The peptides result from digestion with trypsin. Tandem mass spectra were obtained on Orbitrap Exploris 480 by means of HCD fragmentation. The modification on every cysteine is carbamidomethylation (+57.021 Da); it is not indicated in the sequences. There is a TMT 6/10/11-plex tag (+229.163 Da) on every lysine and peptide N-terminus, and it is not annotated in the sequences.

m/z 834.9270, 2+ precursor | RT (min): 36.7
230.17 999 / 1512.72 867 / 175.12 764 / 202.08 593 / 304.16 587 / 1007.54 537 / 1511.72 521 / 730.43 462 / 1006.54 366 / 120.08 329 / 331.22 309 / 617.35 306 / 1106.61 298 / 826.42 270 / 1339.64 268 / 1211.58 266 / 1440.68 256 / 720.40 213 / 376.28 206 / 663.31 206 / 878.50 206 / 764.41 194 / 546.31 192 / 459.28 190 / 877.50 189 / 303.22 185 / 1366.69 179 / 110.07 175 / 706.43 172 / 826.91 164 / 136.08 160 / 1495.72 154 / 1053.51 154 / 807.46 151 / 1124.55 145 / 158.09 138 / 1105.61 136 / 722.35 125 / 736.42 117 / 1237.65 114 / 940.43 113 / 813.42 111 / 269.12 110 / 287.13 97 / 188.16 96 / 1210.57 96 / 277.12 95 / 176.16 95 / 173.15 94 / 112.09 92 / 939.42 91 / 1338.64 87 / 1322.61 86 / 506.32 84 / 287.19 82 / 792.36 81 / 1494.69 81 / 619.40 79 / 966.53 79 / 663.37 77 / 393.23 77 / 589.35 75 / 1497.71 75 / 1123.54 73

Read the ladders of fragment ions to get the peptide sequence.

Precursor at m/z 834.9270 and 2+, hence neutral mass 1667.839 Da.

y series read C-terminus first; origin at water plus a proton (19.018):
y1 175.12: +156.10 = R
y2 304.16: +129.04 = E
y ion 663.31: +359.15 = an unread stretch
y ion 792.36: +129.05 = E
y ion 939.42: +147.06 = F
y ion 1123.54: +184.12 = a gap that may be A + L/I (this step gives no order)
y ion 1210.57: +87.03 = S
y ion 1338.64: +128.07 = Q
Step from the last y ion to MH+: 330.21 = T with the terminal +229.16

Starting from a proton (1.007), the b series reads from the N-terminus:
b1 331.22: +330.21 = T with the terminal +229.16
b2 459.28: +128.06 = Q
b3 546.31: +87.03 = S
b4 617.35: +71.04 = A
b5 730.43: +113.08 = L/I
b6 877.50: +147.07 = F
b7 1006.54: +129.04 = E
b8 1105.61: +99.07 = V

The complement of y 304.16 lies 260.08 from b 1105.61: a gap that may be E + M (this step gives no order)

Together the steps give TQSALFEV<260.08>ER, with each open stretch written as its mass. Any L could be I.

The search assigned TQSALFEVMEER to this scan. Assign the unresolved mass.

The gap of 260.08 is ME, calculated 260.083.
The whole peptide comes to 1667.839 Da, against 1667.839 measured.

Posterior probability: 99%
Fragment matches: 175.12 = y1+, 304.16 = y2+, 663.31 = y5+, 792.36 = y6+, 939.42 = y7+, 1123.54 = y9+, 1210.57 = y10+, 1338.64 = y11+, 331.22 = b1+, 459.28 = b2+, 546.31 = b3+, 617.35 = b4+, 730.43 = b5+, 877.50 = b6+, 1006.54 = b7+, 1105.61 = b8+, 158.09 = y1-NH3+, 287.13 = y2-NH3+, 303.22 = a1+, 589.35 = a4+, 826.42 = p-NH3++, 112.09 = imm R-NH3, 120.08 = imm F, 230.17 = whole tag, 878.50 = b6+ isotope